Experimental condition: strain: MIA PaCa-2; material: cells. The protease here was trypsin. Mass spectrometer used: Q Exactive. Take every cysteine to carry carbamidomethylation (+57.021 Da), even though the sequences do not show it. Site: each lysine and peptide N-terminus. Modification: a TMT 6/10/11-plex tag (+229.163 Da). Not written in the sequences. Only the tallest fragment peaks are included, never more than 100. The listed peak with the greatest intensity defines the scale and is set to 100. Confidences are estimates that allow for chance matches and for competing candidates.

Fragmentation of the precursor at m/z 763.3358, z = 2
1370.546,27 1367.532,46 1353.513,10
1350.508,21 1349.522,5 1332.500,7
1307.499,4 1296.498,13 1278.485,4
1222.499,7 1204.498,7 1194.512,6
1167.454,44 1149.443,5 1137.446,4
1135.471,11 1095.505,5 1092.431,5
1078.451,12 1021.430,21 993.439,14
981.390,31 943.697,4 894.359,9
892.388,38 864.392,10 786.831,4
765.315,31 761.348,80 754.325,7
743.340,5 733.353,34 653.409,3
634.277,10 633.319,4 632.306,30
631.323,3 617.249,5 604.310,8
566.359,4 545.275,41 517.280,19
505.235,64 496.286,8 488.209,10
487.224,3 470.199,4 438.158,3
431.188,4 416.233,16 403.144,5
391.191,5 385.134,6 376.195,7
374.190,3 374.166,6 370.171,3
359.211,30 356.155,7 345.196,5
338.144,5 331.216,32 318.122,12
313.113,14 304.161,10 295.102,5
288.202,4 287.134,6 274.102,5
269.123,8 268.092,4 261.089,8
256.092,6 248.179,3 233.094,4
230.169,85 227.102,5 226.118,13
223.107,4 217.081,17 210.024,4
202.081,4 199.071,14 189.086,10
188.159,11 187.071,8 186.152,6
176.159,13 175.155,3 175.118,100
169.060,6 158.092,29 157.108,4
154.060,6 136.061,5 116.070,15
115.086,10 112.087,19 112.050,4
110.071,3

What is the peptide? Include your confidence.
  EGESEMEGGSER (99%)

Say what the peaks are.
- 112.087: imm R-NH3
- 157.108: y1-H2O
- 158.092: y1-NH3
- 169.060: int. GE-H2O
- 175.118: y1
- 187.071: int. GE
- 189.086: int. ES-CO
- 199.071: int. ES-H2O
- 202.081: int. GGS
- 217.081: int. ES
- 230.169: intact tag
- 233.094: int. EM-CO
- 256.092: int. GES-H2O
- 261.089: int. EM
- 274.102: int. GES
- 287.134: y2-NH3
- 304.161: y2
- 331.216: a1
- 359.211: b1
- 374.166: y3-NH3
- 391.191: y3
- 403.144: int. GESE
- 416.233: b2
- 431.188: y4-NH3
- 487.224: y5-H2O
- 488.209: y5-NH3
- 505.235: y5
- 517.280: a3
- 545.275: b3
- 604.310: a4
- 617.249: y6-NH3
- 632.306: b4
- 634.277: y6
- 733.353: a5
- 743.340: b5-H2O
- 754.325: parent-H2O^2+
- 761.348: b5
- 765.315: y7
- 864.392: a6
- 892.388: b6
- 894.359: y8
- 981.390: y9
- 993.439: a7
- 1021.430: b7
- 1078.451: b8
- 1092.431: y10-H2O
- 1135.471: b9
- 1149.443: y11-H2O
- 1167.454: y11
- 1194.512: a10
- 1204.498: b10-H2O
- 1222.499: b10

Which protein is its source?
Transcription elongation factor A protein-like 4 (TCEAL4, Q96EI5), residues 79 to 90.

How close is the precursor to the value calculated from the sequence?
The m/z should be 763.3355 in theory, so the error is +0.4 ppm.

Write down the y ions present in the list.
y1, y2, y3, y5, y6, y7, y8, y9 and y11.